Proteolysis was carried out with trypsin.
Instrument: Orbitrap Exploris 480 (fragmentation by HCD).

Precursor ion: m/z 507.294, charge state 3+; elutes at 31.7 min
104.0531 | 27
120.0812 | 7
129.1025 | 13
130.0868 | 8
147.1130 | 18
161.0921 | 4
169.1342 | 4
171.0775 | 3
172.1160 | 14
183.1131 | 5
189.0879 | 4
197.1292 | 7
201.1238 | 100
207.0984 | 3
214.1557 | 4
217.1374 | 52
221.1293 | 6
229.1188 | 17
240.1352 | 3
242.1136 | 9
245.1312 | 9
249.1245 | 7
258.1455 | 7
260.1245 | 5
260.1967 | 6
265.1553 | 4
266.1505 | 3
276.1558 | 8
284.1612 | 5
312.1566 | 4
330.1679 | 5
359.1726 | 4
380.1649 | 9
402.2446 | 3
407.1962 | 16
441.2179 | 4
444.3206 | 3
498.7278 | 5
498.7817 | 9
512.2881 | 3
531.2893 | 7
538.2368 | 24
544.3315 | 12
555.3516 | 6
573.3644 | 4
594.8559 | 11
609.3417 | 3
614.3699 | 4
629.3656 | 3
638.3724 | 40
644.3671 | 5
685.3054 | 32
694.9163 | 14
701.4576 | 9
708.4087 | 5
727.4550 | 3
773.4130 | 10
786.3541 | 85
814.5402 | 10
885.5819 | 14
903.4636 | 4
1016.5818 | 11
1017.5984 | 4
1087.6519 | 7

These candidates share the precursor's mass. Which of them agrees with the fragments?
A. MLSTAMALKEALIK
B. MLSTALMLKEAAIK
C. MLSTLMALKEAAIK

Option: A; peptide: MLSTAMALKEALIK. Counting the matched b and y ions gives 13 for A, 8 for B and 8 for C.

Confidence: firm
Assigned peaks:
* 104.0531 = M immonium
* 129.1025 = y_1-H2O
* 130.0868 = y_1-NH3
* 147.1130 = y_1
* 217.1374 = a_2
* 242.1136 = int STA-H2O
* 245.1312 = b_2
* 260.1245 = int STA
* 260.1967 = y_2
* 444.3206 = y_4
* 544.3315 = y_10++
* 555.3516 = y_5-H2O
* 573.3644 = y_5
* 594.8559 = y_11++
* 629.3656 = y_12-H2O++
* 638.3724 = y_12++
* 694.9163 = y_13++
* 701.4576 = y_6
* 814.5402 = y_7
* 885.5819 = y_8
* 1087.6519 = y_10